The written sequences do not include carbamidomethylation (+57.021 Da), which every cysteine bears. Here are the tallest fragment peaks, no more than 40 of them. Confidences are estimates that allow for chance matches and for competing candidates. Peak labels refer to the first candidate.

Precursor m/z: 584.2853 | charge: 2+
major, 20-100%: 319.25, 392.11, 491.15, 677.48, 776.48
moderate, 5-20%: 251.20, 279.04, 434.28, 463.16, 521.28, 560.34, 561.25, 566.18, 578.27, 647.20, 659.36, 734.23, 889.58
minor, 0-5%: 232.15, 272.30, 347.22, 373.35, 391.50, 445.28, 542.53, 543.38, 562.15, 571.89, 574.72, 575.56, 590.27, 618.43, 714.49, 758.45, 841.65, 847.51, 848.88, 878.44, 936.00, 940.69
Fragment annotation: 232.15 -> y2, 319.25 -> y3, 434.28 -> y4, 521.28 -> y5, 578.27 -> y6, 677.48 -> y7, 776.48 -> y8, 889.58 -> y9, 445.28 -> y9^2, 279.04 -> b2, 392.11 -> b3, 491.15 -> b4, 590.27 -> b5, 647.20 -> b6, 734.23 -> b7, 560.34 -> y6-H2O, 659.36 -> y7-H2O, 758.45 -> y8-H2O, 251.20 -> a2, 463.16 -> a4
Peptide candidates:
- DYLVVGSDSGR [99%]
PTMs: none | Elemental formula: C49H78N14O19 | Neutral mass: 1166.556 Da

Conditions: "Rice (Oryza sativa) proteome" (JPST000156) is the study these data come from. The sample is from Oryza sativa. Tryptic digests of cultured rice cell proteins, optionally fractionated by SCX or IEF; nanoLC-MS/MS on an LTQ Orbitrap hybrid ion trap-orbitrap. Sample conditions: material: undifferentiated cultured cells; extract: tryptic digest. Protease for the digest: trypsin. Data acquired on LTQ Orbitrap. Fragment tolerance: 0.5 m/z.